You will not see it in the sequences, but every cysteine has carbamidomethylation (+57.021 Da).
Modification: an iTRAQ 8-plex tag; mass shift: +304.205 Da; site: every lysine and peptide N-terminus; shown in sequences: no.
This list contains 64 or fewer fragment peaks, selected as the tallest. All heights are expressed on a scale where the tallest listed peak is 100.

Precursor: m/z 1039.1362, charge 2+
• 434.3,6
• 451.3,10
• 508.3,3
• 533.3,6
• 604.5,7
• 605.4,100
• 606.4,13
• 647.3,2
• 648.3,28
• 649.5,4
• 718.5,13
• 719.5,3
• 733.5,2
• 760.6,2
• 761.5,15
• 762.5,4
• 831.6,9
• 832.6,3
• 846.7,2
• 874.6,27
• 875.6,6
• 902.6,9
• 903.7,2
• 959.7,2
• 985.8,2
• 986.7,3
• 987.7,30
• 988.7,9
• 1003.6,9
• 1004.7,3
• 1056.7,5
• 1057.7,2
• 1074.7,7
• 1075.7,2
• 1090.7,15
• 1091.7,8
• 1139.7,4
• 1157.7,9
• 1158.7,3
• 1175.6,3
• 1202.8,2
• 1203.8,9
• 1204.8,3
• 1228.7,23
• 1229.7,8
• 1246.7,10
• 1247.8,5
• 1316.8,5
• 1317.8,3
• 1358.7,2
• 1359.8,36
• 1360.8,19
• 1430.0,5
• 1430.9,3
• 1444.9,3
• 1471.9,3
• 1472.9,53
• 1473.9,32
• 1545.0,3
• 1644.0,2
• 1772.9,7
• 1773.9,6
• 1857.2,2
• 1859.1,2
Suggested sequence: EVDILISTALIPGK [99%]
Mods: only the fixed ones
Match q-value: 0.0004
Protein: proton-translocating NAD(P)(+) transhydrogenase (Nnt, A0A8I6A0P0)
Location: 365-378
Measured neutral mass: 2076.258 Da
Order not fixed by the main ion series: none
Peak identities: b1 at 434.3, y1 at 451.3, y2 at 508.3, b2 at 533.3, y3 at 605.4, y3 isotope at 606.4, b3 at 648.3, b3 isotope at 649.5, y4 at 718.5, y4 isotope at 719.5, a4 at 733.5, b4 at 761.5, b4 isotope at 762.5, y5 at 831.6, y5 isotope at 832.6, b5 at 874.6, b5 isotope at 875.6, y6 at 902.6, y6 isotope at 903.7, a6 at 959.7, y7-H2O at 985.8, y7-NH3 at 986.7, b6 at 987.7, b6 isotope at 988.7, y7 at 1003.6, y7 isotope at 1004.7, b7-H2O at 1056.7, b7-H2O isotope at 1057.7, b7 at 1074.7, b7 isotope at 1075.7, y8 at 1090.7, y8 isotope at 1091.7, b8-H2O at 1157.7, b8-H2O isotope at 1158.7, b8 at 1175.6, y9 at 1203.8, y9 isotope at 1204.8, b9-H2O at 1228.7, b9-H2O isotope at 1229.7, b9 at 1246.7, b9 isotope at 1247.8, y10 at 1316.8, y10 isotope at 1317.8, b10 at 1359.8, b10 isotope at 1360.8, y11 at 1430.0, y11 isotope at 1430.9, a11 at 1444.9, b11 at 1472.9, b11 isotope at 1473.9, y12 at 1545.0, y13 at 1644.0

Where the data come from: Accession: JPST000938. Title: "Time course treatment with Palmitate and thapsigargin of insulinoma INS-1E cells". The sample under study is from Rattus rattus. Recorded for this sample: material: INS-1E insulinoma cells; strain: INS-1E. The digestion used trypsin. These are CID spectra acquired on LTQ Orbitrap Velos. Fragment tolerance: 0.5 m/z.